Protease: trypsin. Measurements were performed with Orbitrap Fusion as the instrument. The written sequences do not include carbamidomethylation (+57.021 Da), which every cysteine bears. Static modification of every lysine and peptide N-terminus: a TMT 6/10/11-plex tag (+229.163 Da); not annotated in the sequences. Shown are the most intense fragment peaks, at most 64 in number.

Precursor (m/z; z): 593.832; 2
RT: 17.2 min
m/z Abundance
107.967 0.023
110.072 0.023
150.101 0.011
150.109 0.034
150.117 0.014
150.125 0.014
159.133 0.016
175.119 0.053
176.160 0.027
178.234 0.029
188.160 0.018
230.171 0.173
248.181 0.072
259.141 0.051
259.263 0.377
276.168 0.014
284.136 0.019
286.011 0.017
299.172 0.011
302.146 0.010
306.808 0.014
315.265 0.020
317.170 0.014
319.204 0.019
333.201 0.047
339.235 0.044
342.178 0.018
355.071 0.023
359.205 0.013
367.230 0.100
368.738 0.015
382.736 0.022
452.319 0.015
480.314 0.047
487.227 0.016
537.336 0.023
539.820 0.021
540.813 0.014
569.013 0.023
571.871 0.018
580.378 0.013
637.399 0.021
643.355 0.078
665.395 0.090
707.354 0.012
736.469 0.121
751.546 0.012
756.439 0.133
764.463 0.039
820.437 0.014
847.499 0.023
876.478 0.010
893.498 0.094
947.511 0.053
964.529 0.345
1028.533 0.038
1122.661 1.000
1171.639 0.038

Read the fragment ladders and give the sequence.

The precursor sits at m/z 593.832 with charge 2+, so the neutral mass is 1185.649 Da.

Starting from water plus a proton (19.018), the y series reads from the C-terminus:
y1 175.119: +156.101 = R
y2 276.168: +101.049 = T
y? 707.354: +431.186 = residues left unassigned
y? 820.437: +113.083 = L/I
Last y ion to MH+: 366.22 = H with the terminal +229.16

b ladder, read from the N-terminal end, beginning with a proton (1.007):
b1 367.230: +366.223 = H with the terminal +229.16
b2 480.314: +113.084 = L/I
b3 537.336: +57.022 = G
b4 665.395: +128.059 = Q
b5 764.463: +99.068 = V
The gap from the last b ion to the whole peptide (MH+, less water) is 404.18, which corresponds to residues left unassigned

Across the two ladders, b 764.463 to the complement of y 276.168: 147.03 = M(+15.99)

The peptide matched here is HIGQVM[+15.9949]TR; its mass is calculated as 1185.649 Da. Note that the steps do not separate L from I.

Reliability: 99%
Peak labels: 175.119 y_1; 276.168 y_2; 707.354 y_6; 820.437 y_7; 367.230 b_1; 480.314 b_2; 537.336 b_3; 665.395 b_4; 333.201 b_4^2+; 764.463 b_5; 382.736 b_5^2+; 259.141 y_2-17; 359.205 y_3-64; 643.355 y_6-64; 756.439 y_7-64; 847.499 b_6-64; 339.235 a_1; 452.319 a_2; 637.399 a_4; 736.469 a_5; 110.072 H immonium; 230.171 tag ion